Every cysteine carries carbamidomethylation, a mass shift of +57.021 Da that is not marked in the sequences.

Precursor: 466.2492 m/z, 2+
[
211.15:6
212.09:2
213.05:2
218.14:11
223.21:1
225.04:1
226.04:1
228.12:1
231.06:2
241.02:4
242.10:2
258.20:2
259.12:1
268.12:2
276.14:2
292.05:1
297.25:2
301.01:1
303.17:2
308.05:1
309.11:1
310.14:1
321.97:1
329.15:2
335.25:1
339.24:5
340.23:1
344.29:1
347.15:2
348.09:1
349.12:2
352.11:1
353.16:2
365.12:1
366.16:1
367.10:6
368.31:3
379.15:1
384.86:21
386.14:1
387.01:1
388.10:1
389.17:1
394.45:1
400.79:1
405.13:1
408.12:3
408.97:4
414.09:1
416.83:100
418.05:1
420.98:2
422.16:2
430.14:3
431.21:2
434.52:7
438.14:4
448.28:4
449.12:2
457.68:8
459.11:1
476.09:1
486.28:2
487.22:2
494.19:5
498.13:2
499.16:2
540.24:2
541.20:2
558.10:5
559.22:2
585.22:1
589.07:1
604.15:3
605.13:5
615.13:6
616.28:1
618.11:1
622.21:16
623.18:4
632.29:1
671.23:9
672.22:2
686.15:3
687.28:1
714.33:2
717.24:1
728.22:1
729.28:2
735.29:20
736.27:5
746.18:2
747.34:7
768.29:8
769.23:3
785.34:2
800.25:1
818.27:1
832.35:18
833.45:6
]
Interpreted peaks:
218.14 y2
416.83 y7²⁺
438.14 b4
494.19 y4
604.15 y5-H2O
605.13 y5-NH3
622.21 y5
623.18 y5 M+1
714.33 b6
735.29 y6
736.27 y6 M+1
768.29 b7-NH3
769.23 b7-NH3 M+1
832.35 y7
833.45 y7 M+1
Sequence: VPLQM(ox)EAK
Estimated confidence: 50%
Competing matches: VPIQM(ox)EAK (50%)
Precursor neutral mass: 930.484 Da

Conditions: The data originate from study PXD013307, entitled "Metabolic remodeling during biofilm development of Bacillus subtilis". The sample comes from Bacillus subtilis subsp. subtilis NCIB 3610 = ATCC 6051 = DSM 10. Recorded for this sample: strain: NCIB 3610; material: pellicle biofilm cells; time: 28 h. The protease used was trypsin. Fragment ions were generated by HCD. Fragment tolerance: 0.5 m/z.